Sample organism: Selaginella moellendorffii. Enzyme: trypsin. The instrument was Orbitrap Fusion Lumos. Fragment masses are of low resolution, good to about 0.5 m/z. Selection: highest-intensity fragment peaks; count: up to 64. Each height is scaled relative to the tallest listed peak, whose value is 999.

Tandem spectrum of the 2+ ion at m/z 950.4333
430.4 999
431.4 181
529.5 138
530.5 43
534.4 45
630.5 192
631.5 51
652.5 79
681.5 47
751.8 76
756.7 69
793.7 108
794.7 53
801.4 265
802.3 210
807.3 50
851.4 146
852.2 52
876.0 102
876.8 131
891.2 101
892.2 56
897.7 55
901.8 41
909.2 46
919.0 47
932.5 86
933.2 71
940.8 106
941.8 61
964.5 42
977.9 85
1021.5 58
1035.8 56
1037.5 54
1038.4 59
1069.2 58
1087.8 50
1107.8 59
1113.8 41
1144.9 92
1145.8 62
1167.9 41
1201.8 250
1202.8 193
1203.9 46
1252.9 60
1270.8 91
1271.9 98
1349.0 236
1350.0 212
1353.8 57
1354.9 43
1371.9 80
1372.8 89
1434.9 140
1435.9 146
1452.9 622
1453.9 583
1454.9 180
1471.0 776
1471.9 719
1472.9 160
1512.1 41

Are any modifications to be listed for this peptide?
Yes. What should be reported: oxidation on M9.

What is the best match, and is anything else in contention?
{"DATTYFGGM(ox)FYTVPTGR": "99%"}

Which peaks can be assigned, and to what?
[(430.4, "y4"), (529.5, "y5"), (630.5, "y6"), (793.7, "y7"), (940.8, "y8"), (1087.8, "y9"), (1144.9, "y10"), (1201.8, "y11"), (1349.0, "y12"), (1512.1, "y13"), (807.3, "y14++"), (1107.8, "b10"), (1270.8, "b11"), (1371.9, "b12"), (1471.0, "b13"), (534.4, "b5-H2O"), (681.5, "b6-H2O"), (1252.9, "b11-H2O"), (1353.8, "b12-H2O"), (1452.9, "b13-H2O"), (932.5, "a9"), (431.4, "y4 isotope"), (530.5, "y5 isotope"), (631.5, "y6 isotope"), (794.7, "y7 isotope"), (1145.8, "y10 isotope"), (1202.8, "y11 isotope"), (1350.0, "y12 isotope"), (1354.9, "b12-H2O isotope"), (1453.9, "b13-H2O isotope"), (1471.9, "b13 isotope")]

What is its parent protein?
Peroxidase (SELMODRAFT_145932, D8RCJ2), residues 133 to 149; number of other genes with the same peptide: 2.

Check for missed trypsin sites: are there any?
None were missed.